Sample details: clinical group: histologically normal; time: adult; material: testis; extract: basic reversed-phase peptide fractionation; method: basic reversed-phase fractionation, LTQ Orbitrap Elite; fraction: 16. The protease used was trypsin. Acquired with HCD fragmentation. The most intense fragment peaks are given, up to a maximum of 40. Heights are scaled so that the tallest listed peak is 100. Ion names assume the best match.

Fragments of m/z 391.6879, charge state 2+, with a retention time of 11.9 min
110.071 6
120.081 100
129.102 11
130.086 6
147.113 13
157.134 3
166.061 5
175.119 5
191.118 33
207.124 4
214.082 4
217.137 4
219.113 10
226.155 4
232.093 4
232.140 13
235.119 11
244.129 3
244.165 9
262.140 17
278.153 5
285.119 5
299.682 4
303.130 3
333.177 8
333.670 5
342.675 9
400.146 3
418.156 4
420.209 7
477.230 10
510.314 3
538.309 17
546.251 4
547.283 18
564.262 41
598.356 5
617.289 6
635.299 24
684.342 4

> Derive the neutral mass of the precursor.
From (m/z − 1.00728) × 2 we get 781.361 Da.

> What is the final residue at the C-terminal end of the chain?
Lysine, symbol K.

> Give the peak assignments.
mz,ion
147.113,y1 +K
262.140,y2 +D
333.177,y3 +A
420.209,y4 +S
477.230,y5 +G
564.262,y6 +S
635.299,y7 +A
219.113,b2 +FA
129.102,y1-H2O
130.086,y1-NH3
244.129,y2-H2O
546.251,y6-H2O
617.289,y7-H2O
191.118,a2
278.153,a3
214.082,int(SGS-H2O)
232.093,int(SGS)
303.130,int(ASGS)
120.081,immonium F

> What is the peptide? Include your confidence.
FASGSADK
Chance of being right: 0.99

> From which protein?
Intraflagellar transport protein 122 homolog (IFT122, Q9HBG6), residues 68 to 75.

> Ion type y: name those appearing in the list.
y1, y2, y3, y4, y5, y6 and y7.

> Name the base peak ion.
Identity of m/z 120.081: immonium F - the immonium ion of phenylalanine.